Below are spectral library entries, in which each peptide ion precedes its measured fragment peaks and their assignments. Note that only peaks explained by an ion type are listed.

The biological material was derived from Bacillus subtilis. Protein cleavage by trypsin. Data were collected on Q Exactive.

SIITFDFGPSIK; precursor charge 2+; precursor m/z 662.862
<pre>
[120.081,20] imm F
[129.102,4] y1-H2O
[147.113,7] y1
[173.128,100] a2
[187.144,13] IT-CO internal
[197.128,10] IT-H2O internal
[201.123,73] b2
[215.139,17] IT internal
[221.127,3] TF-CO internal
[227.175,3] II internal
[249.122,4] TF internal
[260.198,2] y2
[314.206,10] b3
[364.152,3] TFD internal
[397.243,8] b4-H2O
[415.257,4] b4
[444.283,13] y4
[501.300,15] y5
[648.375,25] y6
[763.387,23] y7
[910.467,41] y8
[1011.509,62] y9
[1106.584,2] y10-H2O
[1124.584,43] y10
</pre>
Estimated confidence: 99%